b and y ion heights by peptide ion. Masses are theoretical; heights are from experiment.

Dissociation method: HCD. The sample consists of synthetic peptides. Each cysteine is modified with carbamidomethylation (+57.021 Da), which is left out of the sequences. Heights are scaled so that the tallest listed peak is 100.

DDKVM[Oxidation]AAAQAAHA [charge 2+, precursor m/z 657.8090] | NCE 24
227.114 / 63 = y(2) | 298.151 / 14 = y(3) | 359.156 / 24 = b(3) | 369.188 / 15 = y(4) | 409.689 / 2 = b(8)++ | 458.225 / 51 = b(4) | 473.719 / 4 = b(9)++ | 478.735 / 4 = y(10)++
497.247 / 11 = y(5) | 509.237 / 7 = b(10)++ | 542.782 / 49 = y(11)++ | 544.756 / 3 = b(11)++ | 568.284 / 35 = y(6) | 600.296 / 69 = y(12)++ | 605.260 / 23 = b(5) | 613.285 / 100 = b(12)++
639.321 / 29 = y(7) | 676.297 / 17 = b(6) | 710.358 / 39 = y(8) | 747.334 / 16 = b(7) | 818.371 / 12 = b(8) | 857.393 / 64 = y(9) | 946.430 / 8 = b(9) | 956.462 / 37 = y(10)
1017.467 / 9 = b(10) | 1088.504 / 34 = b(11)

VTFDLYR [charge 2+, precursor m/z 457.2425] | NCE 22
175.119 / 2 = y(1) | 201.123 / 44 = b(2) | 338.182 / 4 = y(2) | 357.184 / 10 = y(5)++ | 407.708 / 7 = y(6)++ | 451.266 / 10 = y(3) | 463.219 / 1 = b(4) | 566.293 / 21 = y(4)
576.303 / 1 = b(5) | 713.362 / 100 = y(5) | 739.366 / 1 = b(6) | 814.409 / 33 = y(6)

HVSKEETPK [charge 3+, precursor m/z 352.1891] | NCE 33
147.113 / 54 = y(1) | 237.135 / 86 = b(2) | 244.166 / 100 = y(2) | 291.156 / 16 = b(5)++ | 324.167 / 16 = b(3) | 345.213 / 15 = y(3) | 355.677 / 5 = b(6)++ | 452.262 / 7 = b(4)
603.298 / 13 = y(5) | 818.425 / 6 = y(7)

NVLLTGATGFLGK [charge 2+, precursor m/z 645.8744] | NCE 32
147.113 / 3 = y(1) | 204.134 / 12 = y(2) | 214.119 / 100 = b(2) | 317.218 / 15 = y(3) | 327.203 / 70 = b(3) | 426.235 / 2 = y(9)++ | 440.287 / 6 = b(4) | 464.287 / 7 = y(4)
521.308 / 14 = y(5) | 539.319 / 1 = y(11)++ | 541.334 / 3 = b(5) | 598.356 / 1 = b(6) | 622.356 / 17 = y(6) | 669.393 / 1 = b(7) | 693.393 / 8 = y(7) | 750.414 / 39 = y(8)
770.441 / 1 = b(8) | 851.462 / 70 = y(9) | 964.546 / 44 = y(10) | 974.531 / 1 = b(10) | 1077.630 / 43 = y(11) | 1087.615 / 1 = b(11)

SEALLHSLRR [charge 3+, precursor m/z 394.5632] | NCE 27
175.119 / 5 = y(1) | 217.082 / 15 = b(2) | 222.656 / 1 = y(3)++ | 266.172 / 1 = y(4)++ | 288.119 / 4 = b(3) | 331.220 / 1 = y(2) | 334.701 / 7 = y(5)++ | 391.243 / 13 = y(6)++
401.203 / 1 = b(4) | 444.304 / 1 = y(3) | 447.785 / 18 = y(7)++ | 483.304 / 100 = y(8)++ | 531.336 / 2 = y(4) | 547.825 / 13 = y(9)++ | 668.395 / 1 = y(5) | 781.479 / 1 = y(6)

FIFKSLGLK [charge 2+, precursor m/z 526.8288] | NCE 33
147.113 / 24 = y(1) | 260.197 / 5 = y(2) | 261.160 / 24 = b(2) | 317.218 / 8 = y(3) | 396.753 / 13 = y(7)++ | 408.228 / 2 = b(3) | 430.302 / 5 = y(4) | 453.295 / 14 = y(8)++
517.334 / 26 = y(5) | 645.429 / 23 = y(6) | 792.498 / 100 = y(7) | 905.582 / 10 = y(8)

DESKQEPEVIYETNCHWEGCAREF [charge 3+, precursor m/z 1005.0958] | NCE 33
166.086 / 2 = y(1) | 245.077 / 58 = b(2) | 332.109 / 23 = b(3) | 451.230 / 16 = y(3) | 460.204 / 20 = b(4) | 472.204 / 5 = b(8)++ | 521.738 / 6 = b(9)++ | 522.267 / 20 = y(4)
588.262 / 63 = b(5) | 596.254 / 19 = y(9)++ | 676.269 / 10 = y(10)++ | 682.298 / 15 = y(5) | 717.305 / 68 = b(6) | 733.290 / 10 = y(11)++ | 739.319 / 100 = y(6) | 783.814 / 28 = y(12)++
848.336 / 16 = y(13)++ | 868.362 / 88 = y(7) | 929.867 / 38 = y(14)++ | 943.400 / 12 = b(8) | 986.409 / 24 = y(15)++ | 1035.943 / 13 = y(16)++ | 1042.469 / 16 = b(9) | 1054.441 / 79 = y(8)
1100.465 / 9 = y(17)++ | 1148.991 / 64 = y(18)++ | 1155.553 / 9 = b(10) | 1191.500 / 31 = y(9) | 1213.512 / 12 = y(19)++ | 1277.542 / 4 = y(20)++ | 1351.531 / 12 = y(10) | 1465.574 / 7 = y(11)
1566.621 / 6 = y(12)

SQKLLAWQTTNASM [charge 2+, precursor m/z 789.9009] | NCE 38
150.058 / 66 = y(1) | 216.098 / 100 = b(2) | 237.090 / 68 = y(2) | 308.127 / 5 = y(3) | 344.193 / 24 = b(3) | 414.242 / 6 = b(7)++ | 422.170 / 5 = y(4) | 457.277 / 76 = b(4)
478.272 / 5 = b(8)++ | 570.361 / 40 = b(5) | 641.398 / 41 = b(6) | 827.477 / 20 = b(7) | 955.536 / 8 = b(8)